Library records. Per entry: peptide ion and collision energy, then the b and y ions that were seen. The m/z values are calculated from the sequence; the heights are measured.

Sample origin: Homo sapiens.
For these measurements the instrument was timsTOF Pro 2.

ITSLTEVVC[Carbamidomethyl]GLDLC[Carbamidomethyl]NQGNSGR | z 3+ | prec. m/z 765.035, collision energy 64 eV
215.139 66 b2
302.171 70 b3
319.172 72 y3
415.255 63 b4
433.215 79 y4
490.237 100 y5
618.295 92 y6
645.345 57 b6
732.338 44 y7
744.414 66 b7
843.482 76 b8
892.369 82 y8
1005.453 12 y9
1060.534 49 b10
1120.480 37 y10
1288.645 22 b12
1290.586 46 y12

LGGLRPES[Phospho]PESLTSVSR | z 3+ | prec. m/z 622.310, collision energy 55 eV
228.134 38 b3
262.151 40 y2
361.219 48 y3
448.251 47 y4
497.319 30 b5
549.299 100 y5
594.372 20 b6
662.383 71 y6
723.415 30 b7
749.415 99 y7
876.420 19 y16(2+)
878.458 12 y8
975.511 32 y9
1142.509 19 y10
1368.604 30 y12

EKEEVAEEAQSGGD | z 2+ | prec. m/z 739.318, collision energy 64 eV
191.066 46 y2
248.088 43 y3
258.145 100 b2
335.120 72 y4
387.187 99 b3
463.178 27 y5
516.230 48 b4
534.215 30 y6
615.298 46 b5
663.258 46 y7
686.336 94 b6
792.301 26 y8
815.378 10 b7
863.338 43 y9
944.421 48 b8
1015.458 97 b9
1143.516 25 b10
1220.491 11 y12
1230.548 12 b11
1287.570 4 b12

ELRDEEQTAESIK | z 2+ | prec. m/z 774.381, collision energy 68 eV
243.134 25 b2
260.197 97 y2
347.229 35 y3
399.235 45 b3
476.271 31 y4
514.262 32 b4
547.309 16 y5
643.305 59 b5
648.356 51 y6
772.347 59 b6
776.415 24 y7
900.406 100 b7
905.457 26 y8
1001.453 35 b8
1072.491 44 b9
1149.527 30 y10
1201.533 58 b10
1288.565 39 b11
1305.628 12 y11
1401.649 40 b12

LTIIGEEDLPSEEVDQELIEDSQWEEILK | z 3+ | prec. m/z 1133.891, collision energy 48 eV
147.113 100 y1
187.144 10 y3(2+)
215.139 10 b2
328.223 13 b3
373.281 7 y3
441.307 10 b4
498.329 14 b5
502.324 7 y4
627.371 11 b6
631.366 9 y5
695.348 11 y11(2+)
756.414 5 b7
817.445 14 y6
871.441 13 b8
945.504 8 y7
984.525 8 b9
1032.536 8 y8
1081.578 8 b10
1147.563 11 y9
1208.574 3 y20(2+)
1276.606 23 y10
1297.652 2 b12
1389.690 8 y11
1426.695 6 b13
1451.672 4 y24(2+)
1502.774 7 y12
1525.763 5 b14
1631.816 6 y13
1640.790 8 b15
1643.791 5 y28(2+)
1759.875 3 y14
1768.849 5 b16
1874.902 3 y15
1973.970 6 y16